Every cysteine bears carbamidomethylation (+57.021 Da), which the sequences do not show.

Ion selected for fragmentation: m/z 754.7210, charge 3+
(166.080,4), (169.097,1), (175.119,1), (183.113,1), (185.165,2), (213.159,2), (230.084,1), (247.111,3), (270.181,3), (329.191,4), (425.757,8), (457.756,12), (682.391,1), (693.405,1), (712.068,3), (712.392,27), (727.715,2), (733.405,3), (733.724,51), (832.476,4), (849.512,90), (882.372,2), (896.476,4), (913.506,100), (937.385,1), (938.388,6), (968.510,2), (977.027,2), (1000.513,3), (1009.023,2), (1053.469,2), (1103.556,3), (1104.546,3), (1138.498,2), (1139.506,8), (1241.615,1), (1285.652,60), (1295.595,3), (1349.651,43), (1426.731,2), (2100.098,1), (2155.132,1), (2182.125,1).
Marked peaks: 175.119 [y1], 183.113 [b2-CH4SO], 247.111 [b2], 329.191 [y3], 896.476 [y8-NH3], 913.506 [y8], 1285.652 [b12-CH4SO], 1349.651 [b12], 1426.731 [y13]
Candidate sequences:
1. VM(+15.99)FATNRPSTLDPALM(+15.99)RPGR, fairly confident
Precursor mass error: +0.1 ppm
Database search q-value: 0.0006
Observed mass: 2261.141 Da
Order taken from the database: V1-M2, F3-R7, P8-D12, P13-R17, P18-G19

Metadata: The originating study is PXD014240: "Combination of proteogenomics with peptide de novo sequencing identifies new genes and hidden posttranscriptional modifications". Biological source: Sordaria macrospora. Recorded for this sample: strain: R19027 (wild type); genotype: wild type; genome: PRJNA391581; material: mycelium; time: 7 days; medium: BMM liquid medium; method: trypsin digestion, pH 8. Enzyme used for proteolysis: trypsin.